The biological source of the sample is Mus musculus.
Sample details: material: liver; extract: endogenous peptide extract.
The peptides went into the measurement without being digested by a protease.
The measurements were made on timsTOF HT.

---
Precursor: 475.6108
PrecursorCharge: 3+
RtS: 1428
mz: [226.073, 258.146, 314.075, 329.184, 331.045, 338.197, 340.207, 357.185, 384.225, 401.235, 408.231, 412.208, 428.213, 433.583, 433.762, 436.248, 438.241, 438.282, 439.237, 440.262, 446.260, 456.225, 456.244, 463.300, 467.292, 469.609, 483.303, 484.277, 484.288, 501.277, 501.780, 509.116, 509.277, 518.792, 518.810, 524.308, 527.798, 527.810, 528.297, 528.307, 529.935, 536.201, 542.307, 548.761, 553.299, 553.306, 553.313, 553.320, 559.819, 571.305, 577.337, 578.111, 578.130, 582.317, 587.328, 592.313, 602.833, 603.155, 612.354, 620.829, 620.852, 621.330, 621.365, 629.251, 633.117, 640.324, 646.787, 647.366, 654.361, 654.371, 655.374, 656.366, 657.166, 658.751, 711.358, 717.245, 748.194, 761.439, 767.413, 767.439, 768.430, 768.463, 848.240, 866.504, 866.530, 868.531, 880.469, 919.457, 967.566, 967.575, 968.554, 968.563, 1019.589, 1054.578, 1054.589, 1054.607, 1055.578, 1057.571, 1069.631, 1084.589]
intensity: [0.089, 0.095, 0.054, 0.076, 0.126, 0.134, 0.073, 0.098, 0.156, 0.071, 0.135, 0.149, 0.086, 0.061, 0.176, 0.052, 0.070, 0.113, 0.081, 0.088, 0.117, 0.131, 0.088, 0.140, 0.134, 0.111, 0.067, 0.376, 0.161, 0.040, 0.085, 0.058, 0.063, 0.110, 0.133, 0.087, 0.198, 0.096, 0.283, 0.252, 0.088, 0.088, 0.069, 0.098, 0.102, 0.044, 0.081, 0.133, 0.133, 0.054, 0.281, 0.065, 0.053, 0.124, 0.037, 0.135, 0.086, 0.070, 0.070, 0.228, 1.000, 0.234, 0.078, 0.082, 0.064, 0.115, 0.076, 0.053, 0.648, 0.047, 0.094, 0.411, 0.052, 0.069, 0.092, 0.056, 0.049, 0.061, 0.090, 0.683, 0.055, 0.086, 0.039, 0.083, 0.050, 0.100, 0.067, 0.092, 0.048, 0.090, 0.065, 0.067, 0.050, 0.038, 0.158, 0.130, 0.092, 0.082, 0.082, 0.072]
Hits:
  LASVSTVLTSKYR - 50%
  IASVSTVLTSKYR - 50%
Observed mass: 1423.811 Da
Fragment matches, assuming the first:
m/z 620.852: y11²⁺
m/z 767.439: y6
m/z 654.361: y5
m/z 656.366: y12²⁺
m/z 484.277: y8²⁺
m/z 577.337: y10²⁺
m/z 527.798: y9²⁺
m/z 433.762: y7²⁺
m/z 1054.589: y9
m/z 384.225: y6²⁺
m/z 469.609: precursor-H2O³⁺
m/z 518.792: y9-H2O²⁺
m/z 258.146: internal ASV
m/z 866.504: y7
m/z 1069.631: b11-H2O
m/z 647.366: y12-H2O²⁺
m/z 967.566: y8
m/z 553.306: y4